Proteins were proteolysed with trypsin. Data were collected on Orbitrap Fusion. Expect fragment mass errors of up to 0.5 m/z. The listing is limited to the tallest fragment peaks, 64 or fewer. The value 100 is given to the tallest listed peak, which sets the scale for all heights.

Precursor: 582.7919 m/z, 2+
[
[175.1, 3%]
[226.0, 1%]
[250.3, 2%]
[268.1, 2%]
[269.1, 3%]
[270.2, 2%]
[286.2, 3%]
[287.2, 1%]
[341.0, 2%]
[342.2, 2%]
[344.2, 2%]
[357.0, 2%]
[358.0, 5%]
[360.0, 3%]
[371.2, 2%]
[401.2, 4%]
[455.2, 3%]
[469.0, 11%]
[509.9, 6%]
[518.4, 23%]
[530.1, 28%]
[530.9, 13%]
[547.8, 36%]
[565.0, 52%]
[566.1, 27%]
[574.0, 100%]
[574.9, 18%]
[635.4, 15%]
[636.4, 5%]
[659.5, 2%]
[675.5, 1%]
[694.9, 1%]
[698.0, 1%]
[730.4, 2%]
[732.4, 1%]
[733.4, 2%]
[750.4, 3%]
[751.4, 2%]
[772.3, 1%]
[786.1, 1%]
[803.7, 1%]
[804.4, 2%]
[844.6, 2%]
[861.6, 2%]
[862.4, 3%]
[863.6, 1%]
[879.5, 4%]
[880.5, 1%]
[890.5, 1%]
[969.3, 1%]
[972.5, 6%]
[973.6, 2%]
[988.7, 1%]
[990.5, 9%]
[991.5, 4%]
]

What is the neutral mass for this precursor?
Result 1163.569 Da; calc: (m/z − 1.00728) × 2.

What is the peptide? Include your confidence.
EREDFQK[Carbamidomethyl]R
Reliability: 90%

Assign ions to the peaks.
175.1: y(1)+, 635.4: y(4)+, 750.4: y(5)+, 879.5: y(6)+, 518.4: y(7)++, 286.2: b(2)+, 530.1: b(4)+, 990.5: b(7)+, 733.4: y(5)-NH3+, 862.4: y(6)-NH3+, 269.1: b(2)-NH3+, 972.5: b(7)-H2O+, 574.0: prec-H2O++, 636.4: y(4)+ isotope, 751.4: y(5)+ isotope, 863.6: y(6)-NH3+ isotope, 880.5: y(6)+ isotope, 973.6: b(7)-H2O+ isotope, 991.5: b(7)+ isotope

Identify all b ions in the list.
b2, b4 and b7.